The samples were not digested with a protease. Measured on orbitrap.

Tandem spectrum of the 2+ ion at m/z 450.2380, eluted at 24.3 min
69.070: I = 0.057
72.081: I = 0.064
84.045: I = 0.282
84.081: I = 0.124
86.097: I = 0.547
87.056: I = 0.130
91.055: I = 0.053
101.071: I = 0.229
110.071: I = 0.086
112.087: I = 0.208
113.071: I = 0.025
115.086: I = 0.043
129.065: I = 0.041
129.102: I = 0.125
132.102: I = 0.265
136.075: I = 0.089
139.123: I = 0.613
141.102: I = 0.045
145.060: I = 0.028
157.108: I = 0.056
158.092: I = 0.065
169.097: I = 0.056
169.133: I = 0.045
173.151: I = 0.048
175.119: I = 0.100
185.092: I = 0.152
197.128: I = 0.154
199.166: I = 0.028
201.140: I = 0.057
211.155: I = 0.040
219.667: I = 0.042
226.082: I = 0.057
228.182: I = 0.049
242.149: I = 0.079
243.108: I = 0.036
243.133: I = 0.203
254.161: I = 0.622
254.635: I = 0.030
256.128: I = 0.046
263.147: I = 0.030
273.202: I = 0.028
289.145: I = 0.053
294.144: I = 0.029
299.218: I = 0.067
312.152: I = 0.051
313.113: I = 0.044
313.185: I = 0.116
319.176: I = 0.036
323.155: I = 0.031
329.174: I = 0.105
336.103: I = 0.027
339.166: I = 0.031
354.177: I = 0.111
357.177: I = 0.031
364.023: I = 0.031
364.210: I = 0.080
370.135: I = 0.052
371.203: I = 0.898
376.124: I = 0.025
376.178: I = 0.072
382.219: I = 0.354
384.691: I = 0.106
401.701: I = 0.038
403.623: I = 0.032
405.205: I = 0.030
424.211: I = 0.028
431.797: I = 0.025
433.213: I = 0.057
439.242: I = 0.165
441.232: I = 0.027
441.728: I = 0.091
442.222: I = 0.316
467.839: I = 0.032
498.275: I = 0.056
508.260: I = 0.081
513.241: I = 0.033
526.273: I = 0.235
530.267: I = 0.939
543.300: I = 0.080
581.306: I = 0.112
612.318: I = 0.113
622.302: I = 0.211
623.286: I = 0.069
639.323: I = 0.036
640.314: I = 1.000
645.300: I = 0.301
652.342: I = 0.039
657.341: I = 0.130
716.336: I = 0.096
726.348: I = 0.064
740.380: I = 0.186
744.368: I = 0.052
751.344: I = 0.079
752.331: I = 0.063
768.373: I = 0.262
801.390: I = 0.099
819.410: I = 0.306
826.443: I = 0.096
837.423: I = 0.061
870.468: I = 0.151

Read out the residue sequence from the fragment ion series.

Converting the precursor at m/z 450.2380 (2+) to neutral mass gives 898.461 Da.

b ions: N-terminus first, starting mass one proton (1.007):
b2 254.161: +253.154 = maybe P + R; order not shown
b3 382.219: +128.058 = Q
b4 439.242: +57.023 = G
b5 526.273: +87.031 = S
b6 640.314: +114.041 = N
b7 768.373: +128.059 = Q
(MH+ - H2O) less the final b ion: 113.09 = L/I

Result: {253.154}QGSNQL, incomplete where a mass is shown. Leu and Ile weigh the same, so both are written L.

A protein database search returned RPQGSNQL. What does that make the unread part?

Gap 253.154 -> RP (253.154)
Its calculated mass is 898.462 Da, and the precursor gives 898.461.

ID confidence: confident, 99%
Fragment assignments:
- imm. Q-NH3, 84.045
- imm. L/I, 86.097
- imm. N, 87.056
- imm. Q, 101.071
- imm. R-NH3, 112.087
- y1, 132.102
- y2-H2O, 242.149
- y2-NH3, 243.133
- b2, 254.161
- b5-H2O(2+), 254.635
- y3-NH3, 357.177
- b3-H2O, 364.210
- b7-NH3(2+), 376.178
- b3, 382.219
- b7(2+), 384.691
- b4, 439.242
- prec-H2O(2+), 441.232
- prec-NH3(2+), 441.728
- a5, 498.275
- b5-H2O, 508.260
- b5, 526.273
- a6, 612.318
- b6-H2O, 622.302
- b6-NH3, 623.286
- b6, 640.314
- a7, 740.380
- b7-NH3, 751.344
- b7, 768.373